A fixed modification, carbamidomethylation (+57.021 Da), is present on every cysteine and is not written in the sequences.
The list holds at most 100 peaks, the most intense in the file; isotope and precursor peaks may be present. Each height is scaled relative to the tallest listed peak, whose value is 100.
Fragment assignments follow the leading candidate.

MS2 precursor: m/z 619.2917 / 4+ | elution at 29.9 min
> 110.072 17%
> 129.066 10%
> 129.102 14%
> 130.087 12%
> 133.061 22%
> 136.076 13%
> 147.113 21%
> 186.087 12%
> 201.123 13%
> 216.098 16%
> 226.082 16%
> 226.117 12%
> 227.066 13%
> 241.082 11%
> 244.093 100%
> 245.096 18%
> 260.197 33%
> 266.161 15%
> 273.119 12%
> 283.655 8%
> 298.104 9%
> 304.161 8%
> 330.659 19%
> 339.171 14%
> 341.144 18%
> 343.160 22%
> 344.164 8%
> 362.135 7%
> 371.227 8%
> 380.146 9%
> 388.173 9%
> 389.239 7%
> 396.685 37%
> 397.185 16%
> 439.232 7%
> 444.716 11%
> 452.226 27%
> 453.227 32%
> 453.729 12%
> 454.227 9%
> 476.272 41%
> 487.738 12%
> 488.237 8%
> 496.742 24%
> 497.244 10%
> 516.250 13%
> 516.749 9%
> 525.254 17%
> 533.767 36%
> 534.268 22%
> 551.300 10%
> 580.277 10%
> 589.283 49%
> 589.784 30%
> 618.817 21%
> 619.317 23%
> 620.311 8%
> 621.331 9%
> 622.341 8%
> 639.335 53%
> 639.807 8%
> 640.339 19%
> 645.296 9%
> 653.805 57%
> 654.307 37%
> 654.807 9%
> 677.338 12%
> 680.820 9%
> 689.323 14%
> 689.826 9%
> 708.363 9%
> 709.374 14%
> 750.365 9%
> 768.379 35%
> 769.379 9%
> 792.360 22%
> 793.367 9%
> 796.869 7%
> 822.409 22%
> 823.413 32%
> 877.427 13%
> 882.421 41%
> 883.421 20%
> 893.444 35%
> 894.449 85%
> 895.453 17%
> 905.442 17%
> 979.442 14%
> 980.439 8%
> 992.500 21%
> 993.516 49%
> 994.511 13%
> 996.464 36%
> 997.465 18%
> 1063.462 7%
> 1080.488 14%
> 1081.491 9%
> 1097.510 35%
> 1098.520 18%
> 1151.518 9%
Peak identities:
* 147.113 = y1 +K
* 260.197 = y2 +I
* 389.239 = y3 +E
* 476.272 = y4 +S
* 639.335 = y5 +Y
* 768.379 = y6 +E
* 882.421 = y7 +N
* 996.464 = y8 +N
* 1097.510 = y9 +T
* 266.161 = b2 +HK
* 452.226 = b4 +GE
* 677.338 = b6 +PQ
* 339.171 = b6++
* 792.360 = b7 +D
* 396.685 = b7++
* 905.442 = b8 +L
* 453.227 = b8++
* 496.742 = b9++ +S
* 525.254 = b10++ +G
* 589.283 = b11++ +Q
* 653.805 = b12++ +E
* 689.323 = b13++ +A
* 796.869 = b15++ +TN
* 129.102 = y1-H2O
* 130.087 = y1-NH3
* 371.227 = y3-H2O
* 750.365 = y6-H2O
* 979.442 = y8-NH3
* 1080.488 = y9-NH3
* 1151.518 = y10-NH3
* 330.659 = b6-NH3++
* 388.173 = b7-NH3++
* 444.716 = b8-NH3++
* 487.738 = b9-H2O++
* 516.250 = b10-H2O++
* 580.277 = b11-H2O++
* 645.296 = b12-NH3++
* 186.087 = int. GQ
* 201.123 = int. LS
* 216.098 = int. TN
* 226.117 = int. PQ
* 244.093 = int. QD
* 273.119 = int. SGQ
* 341.144 = int. PQD
* 362.135 = int. EYS-H2O
* 380.146 = int. EYS
* 454.227 = int. PQDL
* 110.072 = H immonium
* 136.076 = Y immonium
* 245.096 = int. QD isotope
* 397.185 = b7++ isotope
* 453.729 = b8++ isotope
* 488.237 = b9-H2O++ isotope
* 497.244 = b9++ isotope
* 516.749 = b10-H2O++ isotope
* 589.784 = b11++ isotope
* 640.339 = y5 isotope
* 654.307 = b12++ isotope
* 654.807 = b12++ 2nd isotope
* 689.826 = b13++ isotope
* 769.379 = y6 isotope
* 793.367 = b7 isotope
* 883.421 = y7 isotope
* 980.439 = y8-NH3 isotope
* 997.465 = y8 isotope
* 1081.491 = y9-NH3 isotope
* 1098.520 = y9 isotope
Best match: HKGEPQDLSGQEATNNEYSEIK
ID confidence: 99%
Chemical formula: C103H160N30O41
Theoretical neutral mass: 2473.1357 Da
Matched intensity: 68%
Protein's organism: Homo sapiens
Observed mass: 2473.138 Da
Stretches of unproven order: H1-K2, G3-E4, P5-Q6

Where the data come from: The sample material stems from Homo sapiens. MS/MS fragmentation: HCD.